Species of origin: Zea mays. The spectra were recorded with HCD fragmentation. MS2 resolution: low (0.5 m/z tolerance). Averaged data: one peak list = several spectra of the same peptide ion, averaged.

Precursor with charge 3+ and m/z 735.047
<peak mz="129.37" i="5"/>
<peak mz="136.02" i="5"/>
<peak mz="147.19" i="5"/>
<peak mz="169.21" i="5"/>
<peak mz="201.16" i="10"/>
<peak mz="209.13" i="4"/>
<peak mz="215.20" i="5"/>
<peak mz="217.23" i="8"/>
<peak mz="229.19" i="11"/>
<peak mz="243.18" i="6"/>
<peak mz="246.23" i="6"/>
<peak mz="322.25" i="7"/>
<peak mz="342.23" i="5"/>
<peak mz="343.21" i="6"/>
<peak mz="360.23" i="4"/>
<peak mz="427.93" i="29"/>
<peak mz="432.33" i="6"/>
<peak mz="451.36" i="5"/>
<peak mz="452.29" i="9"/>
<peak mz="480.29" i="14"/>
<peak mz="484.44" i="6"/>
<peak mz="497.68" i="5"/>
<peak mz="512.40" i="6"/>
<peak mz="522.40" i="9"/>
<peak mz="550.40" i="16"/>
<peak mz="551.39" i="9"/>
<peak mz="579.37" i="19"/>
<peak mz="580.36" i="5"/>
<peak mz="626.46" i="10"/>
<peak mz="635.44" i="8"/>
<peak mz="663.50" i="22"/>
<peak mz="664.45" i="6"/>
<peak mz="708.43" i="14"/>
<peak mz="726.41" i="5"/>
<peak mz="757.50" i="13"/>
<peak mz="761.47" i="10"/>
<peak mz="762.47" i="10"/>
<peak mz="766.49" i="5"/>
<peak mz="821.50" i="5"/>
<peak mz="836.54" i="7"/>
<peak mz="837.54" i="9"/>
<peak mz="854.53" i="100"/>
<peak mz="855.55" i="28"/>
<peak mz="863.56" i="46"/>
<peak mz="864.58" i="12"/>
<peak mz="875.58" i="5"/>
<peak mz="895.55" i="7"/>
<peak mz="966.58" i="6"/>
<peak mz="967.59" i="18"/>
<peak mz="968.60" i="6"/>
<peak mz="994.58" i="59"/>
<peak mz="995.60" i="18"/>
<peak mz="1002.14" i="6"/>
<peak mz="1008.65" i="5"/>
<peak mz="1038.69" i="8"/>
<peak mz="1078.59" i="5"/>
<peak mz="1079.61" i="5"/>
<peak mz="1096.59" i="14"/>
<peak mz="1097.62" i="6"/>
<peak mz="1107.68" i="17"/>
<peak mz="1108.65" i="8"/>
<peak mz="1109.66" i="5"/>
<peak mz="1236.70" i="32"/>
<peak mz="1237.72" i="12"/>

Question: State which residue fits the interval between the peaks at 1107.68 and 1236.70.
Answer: Spacing 129.02 -> glutamate (E), residue mass 129.04.

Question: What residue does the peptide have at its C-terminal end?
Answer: Lysine, symbol K.

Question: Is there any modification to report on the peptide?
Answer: No, nothing to report.

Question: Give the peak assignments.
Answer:
- y1, 147.19
- y4, 512.40
- y5, 626.46
- y6, 757.50
- y7, 854.53
- y7++, 427.93
- y8, 967.59
- y8++, 484.44
- y9, 1096.59
- b2, 229.19
- b3, 342.23
- b5, 550.40
- b6, 663.50
- b8, 863.56
- b8++, 432.33
- b9, 994.58
- b10, 1107.68
- b11, 1236.70
- y7-H2O, 836.54
- y9-H2O, 1078.59
- y12-H2O++, 726.41
- a2, 201.16
- a5, 522.40
- a6, 635.44
- b15-H2O++ or y7-NH3, 837.54
- b6 13C, 664.45
- y7 13C, 855.55
- b8 13C, 864.58
- y8 13C, 968.60
- b9 13C, 995.60
- y9 13C, 1097.62
- b10 13C, 1108.65
- b11 13C, 1237.72

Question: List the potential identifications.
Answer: VEIAHIAEMIELPMNHVEK, 0.99